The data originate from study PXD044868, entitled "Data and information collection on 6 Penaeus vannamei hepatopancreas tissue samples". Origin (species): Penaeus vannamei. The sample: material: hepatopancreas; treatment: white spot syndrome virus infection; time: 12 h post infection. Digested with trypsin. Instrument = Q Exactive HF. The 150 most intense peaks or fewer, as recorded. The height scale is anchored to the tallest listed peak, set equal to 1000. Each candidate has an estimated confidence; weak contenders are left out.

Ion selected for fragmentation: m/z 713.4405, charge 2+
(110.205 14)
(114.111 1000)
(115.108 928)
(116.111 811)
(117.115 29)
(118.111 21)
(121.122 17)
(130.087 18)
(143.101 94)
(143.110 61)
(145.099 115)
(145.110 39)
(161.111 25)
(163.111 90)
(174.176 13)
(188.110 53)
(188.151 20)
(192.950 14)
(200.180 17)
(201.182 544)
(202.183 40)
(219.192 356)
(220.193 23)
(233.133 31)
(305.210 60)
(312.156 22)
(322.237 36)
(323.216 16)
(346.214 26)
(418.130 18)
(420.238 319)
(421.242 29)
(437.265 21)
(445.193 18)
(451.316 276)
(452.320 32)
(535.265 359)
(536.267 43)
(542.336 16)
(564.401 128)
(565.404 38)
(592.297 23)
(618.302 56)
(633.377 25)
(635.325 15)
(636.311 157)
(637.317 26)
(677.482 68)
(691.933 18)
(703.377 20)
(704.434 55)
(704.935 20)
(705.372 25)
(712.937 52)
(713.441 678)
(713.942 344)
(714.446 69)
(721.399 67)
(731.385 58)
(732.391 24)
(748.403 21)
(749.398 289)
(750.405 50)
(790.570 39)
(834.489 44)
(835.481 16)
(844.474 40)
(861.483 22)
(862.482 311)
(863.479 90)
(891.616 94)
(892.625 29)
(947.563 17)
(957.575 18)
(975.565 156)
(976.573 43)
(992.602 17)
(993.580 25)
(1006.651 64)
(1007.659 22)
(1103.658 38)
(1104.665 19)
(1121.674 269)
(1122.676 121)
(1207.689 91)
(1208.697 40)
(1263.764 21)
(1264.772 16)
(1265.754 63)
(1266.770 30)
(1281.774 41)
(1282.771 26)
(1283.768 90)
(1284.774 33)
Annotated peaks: 114.111 [reporter] | 115.108 [reporter] | 116.111 [reporter] | 713.441 [parent(2+)] | 535.265 [b2] | 713.942 [parent(2+) iso1] | 420.238 [b1] | 862.482 [b5] | 749.398 [b4] | 451.316 [y1] | 636.311 [b3] | 975.565 [b6] | 564.401 [y2] | 891.616 [y5] | 863.479 [b5 iso1] | 714.446 [parent(2+) iso2] | 677.482 [y3] | 721.399 [a4] | 1006.651 [y6] | 305.210 [whole tag] | 731.385 [b4-H2O] | 618.302 [b3-H2O] | 704.434 [parent-H2O(2+)] | 750.405 [b4 iso1] | 834.489 [a5] | 536.267 [b2 iso1] | 976.573 [b6 iso1] | 844.474 [b5-H2O] | 790.570 [y4] | 565.404 [y2 iso1] | 452.320 [y1 iso1] | 117.115 [reporter] | 421.242 [b1 iso1] | 892.625 [y5 iso1] | 637.317 [b3 iso1] | 732.391 [b4-H2O iso1] | 1007.659 [y6 iso1] | 118.111 [reporter] | 704.935 [parent-H2O(2+) iso1] | 947.563 [a6] | 121.122 [reporter]
ID: [iTRAQ8plex]-DDTLLLK[iTRAQ8plex]
Confidence in the match: confident
Runners-up: nothing close
Modifications: an iTRAQ 8-plex tag on the N-terminus and an iTRAQ 8-plex tag on K7; Mass error: -2.5 ppm; Bond coverage: 6 of 6; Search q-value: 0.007; Neutral mass: 1424.866 Da